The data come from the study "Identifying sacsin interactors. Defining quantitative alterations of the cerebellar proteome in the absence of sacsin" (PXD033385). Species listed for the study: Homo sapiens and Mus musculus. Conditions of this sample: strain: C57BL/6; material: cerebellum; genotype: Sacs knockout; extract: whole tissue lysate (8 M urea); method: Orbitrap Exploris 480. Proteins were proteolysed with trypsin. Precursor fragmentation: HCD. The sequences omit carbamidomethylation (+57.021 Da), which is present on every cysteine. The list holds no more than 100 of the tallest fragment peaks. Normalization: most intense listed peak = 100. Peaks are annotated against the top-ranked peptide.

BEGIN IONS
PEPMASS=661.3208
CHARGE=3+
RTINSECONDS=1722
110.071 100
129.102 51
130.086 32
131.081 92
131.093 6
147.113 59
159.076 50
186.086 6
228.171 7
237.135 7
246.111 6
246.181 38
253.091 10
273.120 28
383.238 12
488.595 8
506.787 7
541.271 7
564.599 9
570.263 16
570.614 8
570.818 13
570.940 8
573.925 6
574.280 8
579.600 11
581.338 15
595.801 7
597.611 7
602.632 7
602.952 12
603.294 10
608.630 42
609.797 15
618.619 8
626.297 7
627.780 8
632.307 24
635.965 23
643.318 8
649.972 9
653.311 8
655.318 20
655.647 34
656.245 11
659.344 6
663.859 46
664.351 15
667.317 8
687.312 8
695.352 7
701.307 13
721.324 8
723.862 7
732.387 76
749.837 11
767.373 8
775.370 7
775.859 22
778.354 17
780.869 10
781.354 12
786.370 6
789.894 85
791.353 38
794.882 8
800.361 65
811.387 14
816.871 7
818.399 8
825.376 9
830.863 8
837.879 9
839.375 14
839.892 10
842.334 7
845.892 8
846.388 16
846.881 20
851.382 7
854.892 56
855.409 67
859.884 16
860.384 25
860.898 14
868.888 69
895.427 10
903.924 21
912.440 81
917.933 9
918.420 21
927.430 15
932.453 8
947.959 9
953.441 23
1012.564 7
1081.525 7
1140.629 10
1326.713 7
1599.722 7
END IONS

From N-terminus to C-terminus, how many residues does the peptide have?
The peptide is 16 residues long.

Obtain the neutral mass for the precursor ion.
In daltons, 1980.941, from (m/z − 1.00728) × 3.

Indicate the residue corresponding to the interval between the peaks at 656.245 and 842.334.
gap=186.089; residue=tryptophan (W); residue mass=186.079

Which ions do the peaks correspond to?
110.071: imm(H); 129.102: y1-H2O; 130.086: y1-NH3; 131.081: a2; 147.113: y1; 159.076: b2; 186.086: int AN; 228.171: y2-H2O; 237.135: int HV; 246.181: y2; 253.091: int DH; 273.120: b3; 383.238: y3; 506.787: y8^2+; 570.614: y13^3+; 570.818: y9^2+; 581.338: y5; 608.630: y14^3+; 627.780: b10^2+; 632.307: y15^3+; 655.318: parent-H2O^3+; 655.647: parent-NH3^3+; 656.245: b6; 663.859: y10^2+; 701.307: b11^2+; 723.862: y11-NH3^2+; 732.387: y11^2+; 749.837: b12^2+; 789.894: y12^2+; 791.353: b13-H2O^2+; 800.361: b13^2+; 842.334: b7; 855.409: y13^2+; 859.884: b14-H2O^2+; 860.384: b14-NH3^2+; 868.888: b14^2+; 903.924: y14-NH3^2+; 912.440: y14^2+; 918.420: b15^2+; 947.959: y15^2+; 1012.564: y8; 1140.629: y9; 1326.713: y10; 1599.722: b13

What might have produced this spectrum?
SANMDHWQQRFPTHVK [99%]